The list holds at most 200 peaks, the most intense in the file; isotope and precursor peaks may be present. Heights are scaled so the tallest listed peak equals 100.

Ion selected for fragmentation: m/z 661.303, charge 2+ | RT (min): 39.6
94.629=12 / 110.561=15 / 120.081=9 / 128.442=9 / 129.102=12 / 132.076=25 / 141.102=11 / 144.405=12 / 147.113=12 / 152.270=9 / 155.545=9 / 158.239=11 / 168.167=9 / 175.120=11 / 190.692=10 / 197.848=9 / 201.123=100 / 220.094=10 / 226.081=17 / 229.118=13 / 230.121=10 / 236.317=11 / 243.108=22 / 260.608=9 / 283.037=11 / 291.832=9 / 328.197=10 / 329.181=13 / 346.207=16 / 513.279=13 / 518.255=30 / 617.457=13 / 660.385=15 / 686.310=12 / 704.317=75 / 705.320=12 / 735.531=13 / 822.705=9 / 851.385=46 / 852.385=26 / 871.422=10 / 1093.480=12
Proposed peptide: DINQFGEGDQAK - very strong
Molecular formula: C55H84N16O22
Explained intensity: 58%
Bonds covered: 6 of 11
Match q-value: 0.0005
Protein match: Vigilin (HDLBP, A0A671VJ82)
Neutral mass: 1320.591 Da
Order not shown by the fragments: D1-I2, N3-Q4, G6-E7, G8-D9, Q10-A11
Fragment ions:
a2: 201.123
y7: 704.317
y8: 851.385
y5: 518.255
y8 M+1: 852.385
int(NQ): 243.108
y3: 346.207
y3-NH3: 329.181
b2: 229.118
y7-H2O: 686.310
y1: 147.113
y7 M+1: 705.320
y10: 1093.480
y1-H2O: 129.102
y3-H2O: 328.197
imm(F): 120.081

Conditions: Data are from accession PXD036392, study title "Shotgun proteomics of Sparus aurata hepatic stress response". Species of origin: Sparus aurata. The digesting enzyme was trypsin. Spectra were acquired on Q Exactive.